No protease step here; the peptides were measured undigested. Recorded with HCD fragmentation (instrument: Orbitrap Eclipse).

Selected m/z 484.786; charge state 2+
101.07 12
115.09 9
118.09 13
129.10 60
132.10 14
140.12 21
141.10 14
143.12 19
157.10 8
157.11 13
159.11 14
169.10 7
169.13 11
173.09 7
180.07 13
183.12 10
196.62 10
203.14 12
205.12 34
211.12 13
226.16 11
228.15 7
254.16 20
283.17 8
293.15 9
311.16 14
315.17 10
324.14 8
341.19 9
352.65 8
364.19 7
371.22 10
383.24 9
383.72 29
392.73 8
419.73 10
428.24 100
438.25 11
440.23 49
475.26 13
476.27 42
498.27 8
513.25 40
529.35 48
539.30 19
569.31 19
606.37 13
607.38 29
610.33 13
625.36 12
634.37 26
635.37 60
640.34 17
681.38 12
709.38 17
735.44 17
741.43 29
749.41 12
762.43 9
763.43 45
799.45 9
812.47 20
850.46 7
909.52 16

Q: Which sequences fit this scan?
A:
1. RAPDVARAL (99%)

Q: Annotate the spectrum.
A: b4 (440.23) | y5 (529.35) | parent-NH3^2 (476.27) | b7^2 (383.72) | y7 (741.43) | y8 (812.47) | b5 (539.30) | y1 (132.10) | b2-NH3 (211.12) | b6 (610.33) | b7-NH3 (749.41) | y2 (203.14) | y7^2 (371.22) | b2 (228.15)
Another precursor seems to contribute: RPSPPVQSV/2 at m/z 483.77, with y1 (118.09) | y2 (205.12) | b2 (254.16) | b3 (341.19) | b4 (438.25) | b6 (634.37) | b7 (762.43)